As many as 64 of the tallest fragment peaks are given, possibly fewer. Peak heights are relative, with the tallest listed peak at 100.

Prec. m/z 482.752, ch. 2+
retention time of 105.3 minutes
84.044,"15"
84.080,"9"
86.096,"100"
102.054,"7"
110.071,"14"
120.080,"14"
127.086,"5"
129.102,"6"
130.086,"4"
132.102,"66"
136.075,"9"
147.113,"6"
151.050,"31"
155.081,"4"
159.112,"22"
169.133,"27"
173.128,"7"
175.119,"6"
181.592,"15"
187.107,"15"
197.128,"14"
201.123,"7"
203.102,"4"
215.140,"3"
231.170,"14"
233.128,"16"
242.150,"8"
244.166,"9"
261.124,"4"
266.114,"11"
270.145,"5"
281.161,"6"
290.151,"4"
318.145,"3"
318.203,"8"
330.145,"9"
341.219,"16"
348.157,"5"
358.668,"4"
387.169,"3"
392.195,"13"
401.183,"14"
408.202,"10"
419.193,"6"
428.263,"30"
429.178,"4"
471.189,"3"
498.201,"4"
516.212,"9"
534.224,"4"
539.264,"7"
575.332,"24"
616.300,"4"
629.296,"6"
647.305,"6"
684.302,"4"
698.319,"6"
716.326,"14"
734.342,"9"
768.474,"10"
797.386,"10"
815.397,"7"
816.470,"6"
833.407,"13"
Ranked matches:
* EGPYSISVL - near certain, 98%
PTMs: none | Matched intensity: 42% | Source protein: Filamin-A (FLNA, P21333) | Position in protein: 1516-1524 | Cleavage: one end was not made by the enzyme | Stretches of unproven order: E1-S5
Matched peaks:
84.044,"15" (imm(E-H2O))
84.080,"9" (?)
86.096,"100" (imm(L/I))
102.054,"7" (a1)
110.071,"14" (?)
120.080,"14" (?)
127.086,"5" (?)
129.102,"6" (?)
130.086,"4" (?)
132.102,"66" (y1)
136.075,"9" (imm(Y))
147.113,"6" (?)
151.050,"31" (?)
155.081,"4" (?)
159.112,"22" (?)
169.133,"27" (?)
173.128,"7" (?)
175.119,"6" (?)
181.592,"15" (?)
187.107,"15" (?)
197.128,"14" (?)
201.123,"7" (?)
203.102,"4" (?)
215.140,"3" (?)
231.170,"14" (y2)
233.128,"16" (?)
242.150,"8" (?)
244.166,"9" (?)
261.124,"4" (?)
266.114,"11" (b3-H2O)
270.145,"5" (?)
281.161,"6" (?)
290.151,"4" (?)
318.145,"3" (GPY internal)
318.203,"8" (y3)
330.145,"9" (PYS-H2O internal)
341.219,"16" (?)
348.157,"5" (PYS internal)
358.668,"4" (?)
387.169,"3" (?)
392.195,"13" (?)
401.183,"14" (?)
408.202,"10" (?)
419.193,"6" (?)
428.263,"30" (?)
429.178,"4" (b4-H2O)
471.189,"3" (?)
498.201,"4" (?)
516.212,"9" (b5-H2O)
534.224,"4" (b5)
539.264,"7" (?)
575.332,"24" (?)
616.300,"4" (?)
629.296,"6" (b6-H2O)
647.305,"6" (b6)
684.302,"4" (?)
698.319,"6" (?)
716.326,"14" (b7-H2O)
734.342,"9" (b7)
768.474,"10" (?)
797.386,"10" (?)
815.397,"7" (b8-H2O)
816.470,"6" (?)
833.407,"13" (b8)

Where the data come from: The specimen is from Homo sapiens. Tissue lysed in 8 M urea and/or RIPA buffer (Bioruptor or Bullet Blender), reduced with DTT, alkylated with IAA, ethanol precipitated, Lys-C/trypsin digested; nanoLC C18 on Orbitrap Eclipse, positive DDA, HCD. Sample conditions: material: sural nerve tissue, fresh frozen; extract: RIPA buffer then 8 M urea, Bullet Blender; dose: 10000 µg tissue. Protease used: trypsin. Instrument = Orbitrap Eclipse; fragmentation = HCD.